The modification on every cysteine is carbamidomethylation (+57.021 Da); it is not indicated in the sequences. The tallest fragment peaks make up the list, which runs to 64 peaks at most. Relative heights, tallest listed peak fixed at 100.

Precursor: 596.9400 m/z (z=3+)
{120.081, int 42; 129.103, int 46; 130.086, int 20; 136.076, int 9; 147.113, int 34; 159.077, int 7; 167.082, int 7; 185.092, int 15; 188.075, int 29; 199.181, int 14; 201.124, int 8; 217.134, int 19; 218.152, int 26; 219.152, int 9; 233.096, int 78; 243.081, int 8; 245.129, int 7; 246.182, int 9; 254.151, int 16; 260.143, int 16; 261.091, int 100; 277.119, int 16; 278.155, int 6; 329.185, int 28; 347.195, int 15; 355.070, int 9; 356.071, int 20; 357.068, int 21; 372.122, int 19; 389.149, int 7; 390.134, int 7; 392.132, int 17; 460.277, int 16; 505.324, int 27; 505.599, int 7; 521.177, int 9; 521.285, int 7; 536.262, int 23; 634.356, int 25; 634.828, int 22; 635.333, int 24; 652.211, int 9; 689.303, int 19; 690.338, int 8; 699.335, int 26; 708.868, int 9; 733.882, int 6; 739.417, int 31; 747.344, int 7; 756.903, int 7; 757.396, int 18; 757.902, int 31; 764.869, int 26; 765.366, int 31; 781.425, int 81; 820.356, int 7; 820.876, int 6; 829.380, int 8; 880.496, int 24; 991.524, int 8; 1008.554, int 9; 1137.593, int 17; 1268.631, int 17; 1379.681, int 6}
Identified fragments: 120.081 is imm F | 129.103 is y1-18 | 130.086 is y1-17 | 147.113 is y1 | 233.096 is a2 | 243.081 is b2-18 | 246.182 is y2 | 260.143 is internal MK | 261.091 is b2 | 277.119 is internal FE | 372.122 is internal EME-18 | 389.149 is internal MEQ | 390.134 is internal EME | 392.132 is b3 | 505.324 is y4 | 521.177 is b4 | 634.356 is y5 | 634.828 is y10^2 | 635.333 is y10^2 M+1 | 652.211 is b5 | 690.338 is y11-18^2 | 699.335 is y11^2 | 764.869 is y12^2 | 765.366 is y12^2 M+1 | 781.425 is y6 | 820.876 is y13-17^2 | 829.380 is y13^2 | 880.496 is y7 | 991.524 is y8-17 | 1008.554 is y8 | 1137.593 is y9 | 1268.631 is y10 | 1379.681 is y11-18
Proposed peptide: MEMEMEQVFEMKVK
ID confidence: confident, 99%
Modified residues: none; Precursor error: +0.9 ppm; Share of listed intensity explained: 64%; Bonds covered: 12 of 13; Protein match: Septin-7 (SEPTIN7, Q16181); Organism: Homo sapiens

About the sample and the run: Material from Homo sapiens was analysed. Proteolytic enzyme: trypsin. Dissociation method: HCD.